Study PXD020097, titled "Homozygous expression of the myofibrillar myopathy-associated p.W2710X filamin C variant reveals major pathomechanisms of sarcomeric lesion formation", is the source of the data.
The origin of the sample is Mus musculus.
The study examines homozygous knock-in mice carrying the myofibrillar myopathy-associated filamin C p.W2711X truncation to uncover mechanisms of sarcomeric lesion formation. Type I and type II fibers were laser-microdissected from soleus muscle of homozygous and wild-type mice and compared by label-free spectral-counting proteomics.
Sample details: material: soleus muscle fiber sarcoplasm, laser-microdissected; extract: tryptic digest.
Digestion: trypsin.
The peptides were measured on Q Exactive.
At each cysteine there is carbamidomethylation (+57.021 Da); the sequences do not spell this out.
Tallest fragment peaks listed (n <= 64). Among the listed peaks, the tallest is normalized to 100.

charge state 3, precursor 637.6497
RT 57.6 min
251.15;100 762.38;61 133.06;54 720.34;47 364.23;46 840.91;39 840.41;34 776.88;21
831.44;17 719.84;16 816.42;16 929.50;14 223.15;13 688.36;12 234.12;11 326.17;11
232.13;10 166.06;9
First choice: LHLHEWICHPDLQVN
Estimated probability: 99%
Mods: only the fixed ones
Calculated mass: 1909.9257 Da
Share of listed intensity explained: 66%
Bond coverage: 7 of 14
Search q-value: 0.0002
Taxon: Mus musculus
Peptide ends: one end was not made by the enzyme
Identified fragments:
  133.06 y1
  223.15 a2
  232.13 y2
  251.15 b2
  326.17 int PDL
  364.23 b3
  719.84 b11++
  816.42 b6
  840.41 b13++
  840.91 b13++ isotope
  929.50 b7